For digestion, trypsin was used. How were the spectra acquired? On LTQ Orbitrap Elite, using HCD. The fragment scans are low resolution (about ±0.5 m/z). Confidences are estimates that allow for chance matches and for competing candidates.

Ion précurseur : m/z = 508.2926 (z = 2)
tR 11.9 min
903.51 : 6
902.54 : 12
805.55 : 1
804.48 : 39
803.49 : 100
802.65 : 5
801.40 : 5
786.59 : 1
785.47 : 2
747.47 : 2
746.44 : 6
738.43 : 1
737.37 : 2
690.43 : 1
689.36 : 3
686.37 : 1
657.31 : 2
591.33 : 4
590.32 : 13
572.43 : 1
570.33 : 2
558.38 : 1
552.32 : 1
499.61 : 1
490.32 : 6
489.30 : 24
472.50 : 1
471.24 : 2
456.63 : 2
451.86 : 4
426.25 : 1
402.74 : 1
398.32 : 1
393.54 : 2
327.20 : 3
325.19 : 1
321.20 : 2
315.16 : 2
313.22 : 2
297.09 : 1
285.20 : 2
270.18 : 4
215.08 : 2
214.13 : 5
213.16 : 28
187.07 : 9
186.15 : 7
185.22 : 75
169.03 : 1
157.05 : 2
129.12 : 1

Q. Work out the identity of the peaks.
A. 321.20 [y3], 489.30 [y5], 590.32 [y6], 689.36 [y7], 746.44 [y8], 803.49 [y9], 902.54 [y10], 451.86 [y10^2], 213.16 [b2], 270.18 [b3], 327.20 [b4], 426.25 [b5], 471.24 [y5-H2O], 785.47 [y9-H2O], 185.22 [a2], 490.32 [y5+i], 591.33 [y6+i], 690.43 [y7+i], 747.47 [y8+i], 786.59 [y9-H2O+i], 804.48 [y9+i], 903.51 [y10+i]

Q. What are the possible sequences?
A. IVGGVTPASSK [secure, 99%]

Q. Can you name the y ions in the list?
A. y3, y5, y6, y7, y8, y9 and y10.

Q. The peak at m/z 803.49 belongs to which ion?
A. m/z 803.49 is identified as y9, representing the last 9 residues (GGVTPASSK), charge 1+.